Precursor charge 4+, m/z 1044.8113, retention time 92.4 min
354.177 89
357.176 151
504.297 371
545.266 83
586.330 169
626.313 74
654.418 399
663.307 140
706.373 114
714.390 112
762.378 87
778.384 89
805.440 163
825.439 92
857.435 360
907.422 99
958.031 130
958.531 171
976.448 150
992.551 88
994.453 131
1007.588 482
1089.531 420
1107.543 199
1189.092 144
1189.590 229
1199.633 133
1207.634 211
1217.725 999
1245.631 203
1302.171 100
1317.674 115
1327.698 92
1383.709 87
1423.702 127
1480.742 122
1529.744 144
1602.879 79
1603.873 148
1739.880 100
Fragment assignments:
y6	654.418
y10	1007.588
y10 2+	504.297
y12 +PL	1217.725
b7	778.384
b8 +E	907.422
b9 +S	994.453
b10 +I	1107.543
b12 +PL	1317.674
b14 +PD	1529.744
b22 2+	1189.092
b23 2+ +L	1245.631
b24 2+ +I	1302.171
b26 2+ +QD	1423.702
b9-H2O	976.448
b10-H2O	1089.531
b10-H2O 2+	545.266
internal PGAQ	354.177
internal IQD	357.176
b22 2+ isotope	1189.590
Putative IDs: {"NAQHVEVESIPLPDMPHAPSNILIQDIPLPGAQPPSILK": 0.90}
Formula: C188H303N49O56S; Intensity explained: 64%; Backbone bonds with an ion: 13 of 38; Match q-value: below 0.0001; Observed mass: 4175.216 Da

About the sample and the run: This one is from Mus musculus. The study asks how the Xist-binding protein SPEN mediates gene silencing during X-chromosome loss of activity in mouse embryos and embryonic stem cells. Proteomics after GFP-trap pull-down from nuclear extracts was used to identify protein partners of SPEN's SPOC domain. Conditions of this sample: material: nuclear extract; extract: GFP-trap immunoprecipitate. The peptides come from proteins digested with trypsin. The instrument in this experiment was Q Exactive HF-X; ions were fragmented by HCD.